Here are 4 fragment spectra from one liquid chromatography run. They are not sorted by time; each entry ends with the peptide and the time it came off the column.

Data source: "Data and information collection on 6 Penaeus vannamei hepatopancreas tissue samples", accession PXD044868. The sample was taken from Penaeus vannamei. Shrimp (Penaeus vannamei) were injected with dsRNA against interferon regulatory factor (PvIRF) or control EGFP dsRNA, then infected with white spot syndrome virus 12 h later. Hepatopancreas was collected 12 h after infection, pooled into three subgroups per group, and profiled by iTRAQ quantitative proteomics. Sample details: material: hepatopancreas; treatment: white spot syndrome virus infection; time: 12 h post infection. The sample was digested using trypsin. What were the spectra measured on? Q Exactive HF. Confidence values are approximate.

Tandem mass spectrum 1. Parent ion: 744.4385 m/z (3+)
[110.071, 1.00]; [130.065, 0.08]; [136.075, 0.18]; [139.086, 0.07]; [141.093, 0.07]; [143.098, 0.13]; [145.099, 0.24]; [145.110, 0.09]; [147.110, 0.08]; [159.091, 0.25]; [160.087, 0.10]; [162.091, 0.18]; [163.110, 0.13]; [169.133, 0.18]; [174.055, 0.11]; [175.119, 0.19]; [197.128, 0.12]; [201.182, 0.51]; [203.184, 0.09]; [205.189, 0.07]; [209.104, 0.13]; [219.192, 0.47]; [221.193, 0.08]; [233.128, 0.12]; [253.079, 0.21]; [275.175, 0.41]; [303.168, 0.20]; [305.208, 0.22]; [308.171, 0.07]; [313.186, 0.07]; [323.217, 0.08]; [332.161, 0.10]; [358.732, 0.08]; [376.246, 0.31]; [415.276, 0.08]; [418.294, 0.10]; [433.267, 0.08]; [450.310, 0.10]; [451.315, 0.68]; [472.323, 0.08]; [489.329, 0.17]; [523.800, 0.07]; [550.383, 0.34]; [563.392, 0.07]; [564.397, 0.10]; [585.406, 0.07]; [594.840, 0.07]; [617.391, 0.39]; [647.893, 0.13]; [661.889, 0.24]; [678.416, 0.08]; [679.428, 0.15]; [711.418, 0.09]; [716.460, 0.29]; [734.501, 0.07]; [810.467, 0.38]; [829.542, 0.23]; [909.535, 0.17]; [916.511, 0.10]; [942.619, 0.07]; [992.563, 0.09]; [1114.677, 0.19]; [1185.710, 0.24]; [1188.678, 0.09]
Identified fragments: 110.071 is imm(H); 209.104 is internal AH; 308.171 is internal AHV; 376.246 is b1; 451.315 is y1; 489.329 is b2; 523.800 is y6^2; 550.383 is y2; 617.391 is b3; 661.889 is b10^2; 679.428 is y3; 711.418 is b11^2; 716.460 is b4; 810.467 is y4; 829.542 is b5; 909.535 is y5; 942.619 is b6; 1114.677 is b8; 1185.710 is b9
Peptide call: [iTRAQ8plex]-AIQVILGDAHVMEVK[iTRAQ8plex]
Match confidence: very strong, 99%
RT (min): 54.2

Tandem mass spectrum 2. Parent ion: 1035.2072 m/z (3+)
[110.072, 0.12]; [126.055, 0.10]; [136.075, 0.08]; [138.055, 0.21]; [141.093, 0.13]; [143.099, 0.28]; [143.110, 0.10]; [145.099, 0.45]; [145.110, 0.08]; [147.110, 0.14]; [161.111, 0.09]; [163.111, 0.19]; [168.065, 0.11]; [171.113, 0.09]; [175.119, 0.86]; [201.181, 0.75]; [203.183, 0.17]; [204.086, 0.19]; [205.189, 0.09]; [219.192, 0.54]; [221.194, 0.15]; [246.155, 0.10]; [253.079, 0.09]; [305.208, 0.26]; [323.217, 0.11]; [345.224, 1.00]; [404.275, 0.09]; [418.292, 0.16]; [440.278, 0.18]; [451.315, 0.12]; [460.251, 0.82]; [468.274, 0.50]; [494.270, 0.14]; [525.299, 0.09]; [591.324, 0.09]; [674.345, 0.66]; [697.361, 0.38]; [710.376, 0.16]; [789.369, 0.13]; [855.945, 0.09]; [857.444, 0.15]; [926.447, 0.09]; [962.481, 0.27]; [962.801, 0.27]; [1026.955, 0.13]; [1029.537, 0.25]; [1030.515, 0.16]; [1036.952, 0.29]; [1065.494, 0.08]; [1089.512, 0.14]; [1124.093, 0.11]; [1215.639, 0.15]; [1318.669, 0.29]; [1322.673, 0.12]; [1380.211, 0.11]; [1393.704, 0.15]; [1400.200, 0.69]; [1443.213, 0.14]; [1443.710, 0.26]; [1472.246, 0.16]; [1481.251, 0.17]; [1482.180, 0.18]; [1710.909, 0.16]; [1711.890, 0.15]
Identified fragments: 136.075 is imm(Y); 171.113 is internal VA; 175.119 is y1; 246.155 is y2; 345.224 is y3; 440.278 is a1; 460.251 is y4; 468.274 is b1; 525.299 is b2; 591.324 is b8^2; 674.345 is y6; 697.361 is b10^2; 710.376 is b4; 789.369 is y7; 855.945 is y12^2; 857.444 is b5; 1029.537 is parent-17^3; 1065.494 is y9; 1124.093 is y17^2; 1215.639 is b16^2; 1318.669 is y21^2; 1322.673 is b18^2; 1380.211 is b19^2; 1393.704 is b10; 1710.909 is y12
Peptide call: [iTRAQ8plex]-YGGQFPARPDNVK[iTRAQ8plex]FEDVDDVAR
Match confidence: very strong, 99%
RT (min): 38.2

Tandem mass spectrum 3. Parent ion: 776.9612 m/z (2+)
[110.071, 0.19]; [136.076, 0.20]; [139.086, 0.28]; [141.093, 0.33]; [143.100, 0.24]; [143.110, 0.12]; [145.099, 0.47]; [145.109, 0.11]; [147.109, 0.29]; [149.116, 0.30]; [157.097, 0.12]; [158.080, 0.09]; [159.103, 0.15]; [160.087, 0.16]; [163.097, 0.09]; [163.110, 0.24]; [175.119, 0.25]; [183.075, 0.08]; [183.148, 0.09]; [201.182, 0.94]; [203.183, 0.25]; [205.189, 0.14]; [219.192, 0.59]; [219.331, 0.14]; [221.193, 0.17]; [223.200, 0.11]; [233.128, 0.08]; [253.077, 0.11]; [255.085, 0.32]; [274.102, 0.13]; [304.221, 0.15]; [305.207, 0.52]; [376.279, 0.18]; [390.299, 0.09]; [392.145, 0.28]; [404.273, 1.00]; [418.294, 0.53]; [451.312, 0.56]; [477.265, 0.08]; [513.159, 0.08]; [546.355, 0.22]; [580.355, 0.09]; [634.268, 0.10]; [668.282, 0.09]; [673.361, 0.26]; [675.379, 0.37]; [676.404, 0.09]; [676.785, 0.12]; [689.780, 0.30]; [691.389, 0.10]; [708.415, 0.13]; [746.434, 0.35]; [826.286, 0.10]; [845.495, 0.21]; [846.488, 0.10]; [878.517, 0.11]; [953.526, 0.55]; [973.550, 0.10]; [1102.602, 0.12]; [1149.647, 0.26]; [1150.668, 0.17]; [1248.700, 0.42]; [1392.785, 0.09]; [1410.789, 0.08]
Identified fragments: 390.299 is a1; 418.294 is b1; 451.312 is y1; 546.355 is b2; 580.355 is y2; 691.389 is y3-17; 708.415 is y3; 746.434 is b4; 845.495 is b5; 878.517 is y5; 973.550 is b6; 1102.602 is b7
Peptide call: [iTRAQ8plex]-LQEAVQEK[iTRAQ8plex]
Match confidence: very strong, 99%
RT (min): 32.6

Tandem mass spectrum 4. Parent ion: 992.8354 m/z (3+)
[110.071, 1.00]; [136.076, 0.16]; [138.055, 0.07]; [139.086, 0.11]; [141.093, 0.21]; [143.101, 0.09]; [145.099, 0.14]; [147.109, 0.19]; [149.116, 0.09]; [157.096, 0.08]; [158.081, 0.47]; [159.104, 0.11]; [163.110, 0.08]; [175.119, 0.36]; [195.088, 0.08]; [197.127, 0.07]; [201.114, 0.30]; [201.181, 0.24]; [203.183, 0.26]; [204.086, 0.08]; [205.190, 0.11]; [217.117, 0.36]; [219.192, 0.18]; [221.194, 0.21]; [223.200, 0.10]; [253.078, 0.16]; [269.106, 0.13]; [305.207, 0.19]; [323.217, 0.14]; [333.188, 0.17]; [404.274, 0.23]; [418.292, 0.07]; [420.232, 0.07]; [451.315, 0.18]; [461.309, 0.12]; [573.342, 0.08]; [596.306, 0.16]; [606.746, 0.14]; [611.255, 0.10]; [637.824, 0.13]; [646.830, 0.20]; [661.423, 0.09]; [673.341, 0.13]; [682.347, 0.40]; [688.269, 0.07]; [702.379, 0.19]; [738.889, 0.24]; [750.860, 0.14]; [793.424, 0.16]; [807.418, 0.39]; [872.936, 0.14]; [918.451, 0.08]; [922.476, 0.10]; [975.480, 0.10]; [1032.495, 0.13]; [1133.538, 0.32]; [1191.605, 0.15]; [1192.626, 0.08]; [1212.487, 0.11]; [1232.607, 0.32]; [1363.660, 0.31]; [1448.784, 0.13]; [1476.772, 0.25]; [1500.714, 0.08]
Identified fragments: 110.071 is imm(H); 175.119 is y1; 269.106 is internal HM; 461.309 is b1; 573.342 is y5; 596.306 is b8^2; 637.824 is b9-18^2; 646.830 is b9^2; 673.341 is b10-18^2; 682.347 is b10^2; 702.379 is y6; 738.889 is b11^2; 750.860 is y13^2; 807.418 is b12^2; 872.936 is b13^2; 918.451 is y8; 922.476 is b14^2; 1032.495 is y9; 1133.538 is y10; 1191.605 is b8; 1232.607 is y11; 1363.660 is y12; 1448.784 is a11; 1476.772 is b11; 1500.714 is y13
Peptide call: [iTRAQ8plex]-RPEQFGGDTALHMVTNTDEGEVLR
Match confidence: very strong, 99%
RT (min): 40.9